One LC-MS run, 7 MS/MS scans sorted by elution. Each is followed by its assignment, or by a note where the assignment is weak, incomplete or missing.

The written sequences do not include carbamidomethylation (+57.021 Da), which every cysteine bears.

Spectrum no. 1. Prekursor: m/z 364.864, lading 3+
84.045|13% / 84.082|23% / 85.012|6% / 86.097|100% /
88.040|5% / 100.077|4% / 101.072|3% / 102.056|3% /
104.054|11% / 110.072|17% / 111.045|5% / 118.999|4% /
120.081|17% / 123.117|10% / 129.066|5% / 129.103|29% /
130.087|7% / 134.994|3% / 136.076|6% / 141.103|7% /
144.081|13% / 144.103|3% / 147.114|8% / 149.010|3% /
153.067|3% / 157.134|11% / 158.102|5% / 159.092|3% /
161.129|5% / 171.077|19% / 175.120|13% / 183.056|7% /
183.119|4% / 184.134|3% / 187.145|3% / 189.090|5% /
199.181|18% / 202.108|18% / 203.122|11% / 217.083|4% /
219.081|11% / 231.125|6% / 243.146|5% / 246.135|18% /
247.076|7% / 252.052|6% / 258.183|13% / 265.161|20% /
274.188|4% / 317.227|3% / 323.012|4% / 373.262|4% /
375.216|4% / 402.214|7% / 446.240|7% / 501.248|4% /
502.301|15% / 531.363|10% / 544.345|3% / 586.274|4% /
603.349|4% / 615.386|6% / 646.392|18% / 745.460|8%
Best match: TDMVDTLR(+14.02)K (favoured, 75%)
Labelled peaks: 147.114 [y1], 317.227 [y2], 531.363 [y4], 646.392 [y5], 745.460 [y6], 217.083 [b2], 129.103 [y1-H2O], 130.087 [y1-NH3], 189.090 [a2], 84.082 [imm K-NH3], 86.097 [imm L/I], 88.040 [imm D], 104.054 [imm M]

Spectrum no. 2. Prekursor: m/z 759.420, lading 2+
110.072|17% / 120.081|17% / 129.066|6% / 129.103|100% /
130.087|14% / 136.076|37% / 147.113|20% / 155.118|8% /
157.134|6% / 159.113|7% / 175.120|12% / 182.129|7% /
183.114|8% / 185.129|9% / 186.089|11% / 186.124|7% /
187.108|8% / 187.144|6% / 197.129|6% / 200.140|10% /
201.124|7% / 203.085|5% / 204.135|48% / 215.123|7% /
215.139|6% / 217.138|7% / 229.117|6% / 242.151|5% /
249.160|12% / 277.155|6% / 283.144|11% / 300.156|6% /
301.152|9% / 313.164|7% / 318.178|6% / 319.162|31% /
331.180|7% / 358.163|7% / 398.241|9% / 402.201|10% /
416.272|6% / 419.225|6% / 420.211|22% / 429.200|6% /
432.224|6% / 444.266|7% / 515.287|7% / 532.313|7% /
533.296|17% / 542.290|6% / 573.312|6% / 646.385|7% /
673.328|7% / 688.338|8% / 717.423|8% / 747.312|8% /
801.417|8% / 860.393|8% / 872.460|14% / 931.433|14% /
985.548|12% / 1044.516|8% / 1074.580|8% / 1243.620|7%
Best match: no reliable match

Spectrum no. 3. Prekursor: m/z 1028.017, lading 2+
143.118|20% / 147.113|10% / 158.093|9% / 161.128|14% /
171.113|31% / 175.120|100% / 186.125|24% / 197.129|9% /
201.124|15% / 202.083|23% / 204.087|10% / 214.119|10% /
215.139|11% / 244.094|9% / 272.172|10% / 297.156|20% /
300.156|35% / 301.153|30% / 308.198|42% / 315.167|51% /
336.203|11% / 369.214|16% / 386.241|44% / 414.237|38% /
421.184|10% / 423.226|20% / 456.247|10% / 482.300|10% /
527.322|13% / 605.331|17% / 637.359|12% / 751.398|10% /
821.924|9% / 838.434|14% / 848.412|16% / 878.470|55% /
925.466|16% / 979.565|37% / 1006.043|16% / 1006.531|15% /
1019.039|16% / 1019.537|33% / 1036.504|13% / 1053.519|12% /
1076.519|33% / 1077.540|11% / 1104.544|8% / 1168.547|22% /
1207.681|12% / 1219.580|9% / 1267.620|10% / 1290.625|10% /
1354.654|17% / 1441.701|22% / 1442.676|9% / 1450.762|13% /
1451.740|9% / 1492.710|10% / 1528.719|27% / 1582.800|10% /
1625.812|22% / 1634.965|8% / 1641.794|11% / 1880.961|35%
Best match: not identified

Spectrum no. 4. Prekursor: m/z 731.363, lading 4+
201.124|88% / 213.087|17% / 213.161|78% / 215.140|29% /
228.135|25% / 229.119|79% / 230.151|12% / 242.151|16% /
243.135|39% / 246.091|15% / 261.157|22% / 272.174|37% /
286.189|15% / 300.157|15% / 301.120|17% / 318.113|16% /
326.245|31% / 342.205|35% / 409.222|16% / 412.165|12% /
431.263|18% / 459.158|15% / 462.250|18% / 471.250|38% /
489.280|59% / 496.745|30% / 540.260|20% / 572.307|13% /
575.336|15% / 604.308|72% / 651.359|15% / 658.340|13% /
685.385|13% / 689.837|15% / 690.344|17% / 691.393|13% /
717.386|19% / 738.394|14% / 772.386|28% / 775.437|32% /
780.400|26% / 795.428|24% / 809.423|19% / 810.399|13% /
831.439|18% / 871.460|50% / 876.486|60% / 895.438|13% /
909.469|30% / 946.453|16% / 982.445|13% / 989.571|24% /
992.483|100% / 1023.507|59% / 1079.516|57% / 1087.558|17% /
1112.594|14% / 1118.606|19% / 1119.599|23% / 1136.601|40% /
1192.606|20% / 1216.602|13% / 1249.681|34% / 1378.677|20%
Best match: ADITKENVIQWNMGELSPDENKSFR as its M+1 isotope (secure, 98%)
Theoretical neutral mass: 2920.4025 Da
Intensity explained: 27%
Order taken from the database: A1-I3, T4-E6, I9-Q10, W11-M13, G14-E15, N21-K22, S23-R25
Labelled peaks: 409.222 [y3], 651.359 [y5], 780.400 [y6], 895.438 [y7], 992.483 [y8], 496.745 [y8 2+], 1079.516 [y9], 540.260 [y9 2+], 1192.606 [y10], 1378.677 [y12], 689.837 [y12 2+], 300.157 [b3], 658.340 [b6], 772.386 [b7], 871.460 [b8], 1112.594 [b10], 318.113 [int. MGE], 690.344 [y12 2+ isotope]

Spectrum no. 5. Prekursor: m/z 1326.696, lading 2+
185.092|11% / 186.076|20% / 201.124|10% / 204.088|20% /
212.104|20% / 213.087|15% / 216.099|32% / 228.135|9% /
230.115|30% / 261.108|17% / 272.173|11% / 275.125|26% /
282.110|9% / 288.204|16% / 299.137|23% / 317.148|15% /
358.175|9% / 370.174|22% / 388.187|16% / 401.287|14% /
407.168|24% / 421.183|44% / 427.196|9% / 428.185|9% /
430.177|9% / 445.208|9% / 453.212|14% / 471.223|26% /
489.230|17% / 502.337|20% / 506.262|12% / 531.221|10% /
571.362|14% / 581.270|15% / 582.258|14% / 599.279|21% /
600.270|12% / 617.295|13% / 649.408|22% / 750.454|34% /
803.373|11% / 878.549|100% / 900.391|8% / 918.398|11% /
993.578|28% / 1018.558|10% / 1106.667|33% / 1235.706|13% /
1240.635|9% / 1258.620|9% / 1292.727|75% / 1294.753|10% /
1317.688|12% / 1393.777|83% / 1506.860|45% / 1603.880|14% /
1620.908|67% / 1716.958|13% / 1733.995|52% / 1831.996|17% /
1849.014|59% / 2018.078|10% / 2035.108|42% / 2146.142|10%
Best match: TASQTQWDLNLTGELDKTFTLLR as its M+1 isotope (secure, 99%)
Theoretical neutral mass: 2650.3602 Da
Intensity explained: 77%
Taxon: Kuenenia stuttgartiensis
Order taken from the database: T1-Q4, L22-R23
Labelled peaks: 288.204 [y2], 401.287 [y3], 502.337 [y4], 649.408 [y5], 750.454 [y6], 878.549 [y7], 993.578 [y8], 1106.667 [y9], 1235.706 [y10], 1292.727 [y11], 1393.777 [y12], 1506.860 [y13], 1620.908 [y14], 1733.995 [y15], 1849.014 [y16], 2035.108 [y17], 388.187 [b4], 489.230 [b5], 617.295 [b6], 803.373 [b7], 918.398 [b8], 1258.620 [b11], 1603.880 [y14-NH3], 1716.958 [y15-NH3], 1831.996 [y16-NH3], 2018.078 [y17-NH3], 2146.142 [y18-NH3], 370.174 [b4-H2O], 471.223 [b5-H2O], 599.279 [b6-H2O], 600.270 [b6-NH3], 900.391 [b8-H2O], 1317.688 [p-NH3 2+], 212.104 [int. QT-H2O], 216.099 [int. SQ], 228.135 [int. LN], 230.115 [int. QT], 299.137 [int. SQT-H2O], 317.148 [int. SQT], 358.175 [int. QTQ], 430.177 [int. QWD], 445.208 [int. SQTQ], 531.221 [int. TQWD]

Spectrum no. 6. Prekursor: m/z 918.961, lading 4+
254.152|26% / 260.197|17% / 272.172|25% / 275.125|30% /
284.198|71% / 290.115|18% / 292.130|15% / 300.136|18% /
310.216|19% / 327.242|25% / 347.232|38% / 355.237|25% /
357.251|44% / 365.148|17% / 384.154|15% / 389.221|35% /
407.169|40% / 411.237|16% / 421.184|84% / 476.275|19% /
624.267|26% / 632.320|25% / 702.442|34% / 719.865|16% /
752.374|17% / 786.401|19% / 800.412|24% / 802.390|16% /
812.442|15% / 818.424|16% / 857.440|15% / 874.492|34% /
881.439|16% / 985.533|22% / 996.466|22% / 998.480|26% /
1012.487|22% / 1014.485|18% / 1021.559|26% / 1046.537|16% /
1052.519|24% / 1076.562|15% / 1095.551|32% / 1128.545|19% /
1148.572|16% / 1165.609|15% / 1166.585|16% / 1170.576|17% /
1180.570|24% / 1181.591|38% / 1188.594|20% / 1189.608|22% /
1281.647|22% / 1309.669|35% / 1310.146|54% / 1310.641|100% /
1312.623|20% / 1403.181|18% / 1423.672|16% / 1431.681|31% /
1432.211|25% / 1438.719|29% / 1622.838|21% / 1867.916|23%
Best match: IGLAFGSYGWGGQSVSHVEDALKECGFDLLESIK as its M+3 isotope (favoured, 65%) / IGLAFGSYGWGGQ(+0.98)SVSHVEDALKECGFDLLESIK as its M+2 isotope (outside chance, 25%)
Deamidation and a 13C precursor both add about 1 Da.
Taxon: Kuenenia stuttgartiensis
Labelled peaks, assuming the first: 260.197 [y2], 347.232 [y3], 476.275 [y4], 702.442 [y6], 1021.559 [y9], 1181.591 [y10], 1310.641 [y11], 1438.719 [y12], 719.865 [y12 2+], 1622.838 [y14], 1095.551 [y19 2+], 1188.594 [y21 2+], 284.198 [b3], 355.237 [b4], 1052.519 [b10], 1166.585 [b12], 1180.570 [b23 2+], 1148.572 [b12-H2O], 327.242 [a4], 292.130 [int. FGS], 365.148 [int. GSYG], 389.221 [int. GLAF]

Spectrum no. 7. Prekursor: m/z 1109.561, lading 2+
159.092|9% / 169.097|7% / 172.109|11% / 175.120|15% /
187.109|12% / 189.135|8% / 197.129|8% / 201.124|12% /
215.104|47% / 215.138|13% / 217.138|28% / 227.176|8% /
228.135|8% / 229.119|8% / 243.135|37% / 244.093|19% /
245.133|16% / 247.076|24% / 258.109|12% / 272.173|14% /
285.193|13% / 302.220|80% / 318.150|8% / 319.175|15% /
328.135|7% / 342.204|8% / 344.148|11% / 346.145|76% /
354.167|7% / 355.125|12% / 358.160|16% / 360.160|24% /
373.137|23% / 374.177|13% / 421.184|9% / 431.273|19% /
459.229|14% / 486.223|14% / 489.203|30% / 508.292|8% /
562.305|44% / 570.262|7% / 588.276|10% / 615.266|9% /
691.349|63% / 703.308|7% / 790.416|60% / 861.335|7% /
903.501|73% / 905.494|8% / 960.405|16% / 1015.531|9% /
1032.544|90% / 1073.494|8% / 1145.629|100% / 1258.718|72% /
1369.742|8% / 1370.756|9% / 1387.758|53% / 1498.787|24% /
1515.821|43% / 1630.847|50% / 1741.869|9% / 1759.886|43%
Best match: VDMLEDQELLELVEMEIR(+14.02) (favoured, 75%) / VDMLEDQELLELVEME(+14.02)IR (outside chance, 10%)
These differ only in where the modification sits.
Labelled peaks, assuming the first: 189.135 [y1], 302.220 [y2], 562.305 [y4], 691.349 [y5], 790.416 [y6], 903.501 [y7], 1032.544 [y8], 1145.629 [y9], 1258.718 [y10], 1387.758 [y11], 1515.821 [y12], 1630.847 [y13], 1759.886 [y14], 215.104 [b2], 346.145 [b3], 459.229 [b4], 588.276 [b5], 703.308 [b6], 960.405 [b8], 1073.494 [b9], 172.109 [y1-NH3], 285.193 [y2-NH3], 1369.742 [y11-H2O], 1498.787 [y12-NH3], 1741.869 [y14-H2O], 328.135 [b3-H2O], 570.262 [b5-H2O], 187.109 [a2], 318.150 [a3], 201.124 [int. VE-CO], 215.138 [int. LE-CO], 217.138 [int. ML-CO], 227.176 [int. LL], 229.119 [int. VE], 243.135 [int. LE], 244.093 [int. DQ], 245.133 [int. ML], 247.076 [int. DM], 258.109 [int. QE], 342.204 [int. ELV], 355.125 [int. EDQ-H2O], 358.160 [int. LED], 360.160 [int. DML], 373.137 [int. EDQ], 374.177 [int. MLE], 486.223 [int. LEDQ], 489.203 [int. DMLE], 1370.756 [y11-H2O isotope]

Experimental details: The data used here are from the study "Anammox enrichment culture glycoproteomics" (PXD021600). Species in the dataset: Candidatus Kuenenia stuttgartensis and Candidatus Brocadia sapporoensis. The peptides come from proteins digested with trypsin. Peptides were fragmented with HCD and the spectra were recorded on Q Exactive.